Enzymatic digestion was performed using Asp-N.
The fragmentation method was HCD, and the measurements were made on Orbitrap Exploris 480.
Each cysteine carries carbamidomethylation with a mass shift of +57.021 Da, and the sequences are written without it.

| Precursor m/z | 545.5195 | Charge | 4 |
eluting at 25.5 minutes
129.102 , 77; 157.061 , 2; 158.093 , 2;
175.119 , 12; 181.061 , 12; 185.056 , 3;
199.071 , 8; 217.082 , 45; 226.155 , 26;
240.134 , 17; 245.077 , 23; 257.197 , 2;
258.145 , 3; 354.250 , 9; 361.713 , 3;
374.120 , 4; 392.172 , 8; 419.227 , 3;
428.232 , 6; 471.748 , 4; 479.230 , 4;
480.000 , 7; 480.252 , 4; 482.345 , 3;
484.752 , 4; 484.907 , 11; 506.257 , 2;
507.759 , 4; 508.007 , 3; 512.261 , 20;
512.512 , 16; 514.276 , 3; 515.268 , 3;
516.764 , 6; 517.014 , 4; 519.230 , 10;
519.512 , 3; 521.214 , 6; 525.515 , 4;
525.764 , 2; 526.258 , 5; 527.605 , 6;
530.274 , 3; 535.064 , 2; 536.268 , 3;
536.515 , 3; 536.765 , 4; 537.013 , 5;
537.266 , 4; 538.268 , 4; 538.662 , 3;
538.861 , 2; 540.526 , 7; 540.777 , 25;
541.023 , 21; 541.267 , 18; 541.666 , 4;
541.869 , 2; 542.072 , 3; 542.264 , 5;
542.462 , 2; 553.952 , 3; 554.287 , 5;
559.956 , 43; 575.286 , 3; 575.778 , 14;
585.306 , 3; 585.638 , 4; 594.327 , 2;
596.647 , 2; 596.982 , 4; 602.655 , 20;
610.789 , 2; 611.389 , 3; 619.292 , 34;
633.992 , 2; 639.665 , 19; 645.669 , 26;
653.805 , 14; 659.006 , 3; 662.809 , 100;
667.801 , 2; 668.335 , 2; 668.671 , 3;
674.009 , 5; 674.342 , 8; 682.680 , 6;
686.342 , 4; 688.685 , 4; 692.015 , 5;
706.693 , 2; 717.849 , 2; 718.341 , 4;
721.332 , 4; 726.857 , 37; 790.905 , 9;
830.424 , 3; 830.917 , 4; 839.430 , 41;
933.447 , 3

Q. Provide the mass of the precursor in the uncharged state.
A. The calculation (m/z − 1.00728) × 4 returns 2178.049 Da.

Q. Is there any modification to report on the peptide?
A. None to report.

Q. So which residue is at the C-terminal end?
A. Arginine, symbol R.

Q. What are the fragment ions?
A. 175.119 y1; 392.172 y3; 521.214 y4; 721.332 y6; 519.230 y8++; 575.778 y9++; 619.292 y10++; 662.809 y11++; 726.857 y12++; 484.907 y12+++; 790.905 y13++; 527.605 y13+++; 839.430 y14++; 559.956 y14+++; 602.655 y15+++; 645.669 y16+++; 688.685 y17+++; 516.764 y17++++; 245.077 b2; 374.120 b3; 428.232 b7++; 471.748 b8++; 515.268 b9++; 158.093 y1-NH3; 653.805 y11-H2O++; 717.849 y12-H2O++; 718.341 y12-NH3++; 830.424 y14-H2O++; 830.917 y14-NH3++; 419.227 b7-H2O++; 506.257 b9-H2O++; 217.082 a2; 541.023 precursor-H2O++++; 541.267 precursor-NH3++++; 226.155 internal-KP; 240.134 internal-EK-H2O; 257.197 internal-KK; 258.145 internal-EK; 354.250 internal-KPK; 482.345 internal-KPKK; 517.014 y17++++ isotope

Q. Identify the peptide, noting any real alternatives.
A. DEEKPKKSSLCRTVEGCR, firm, 99%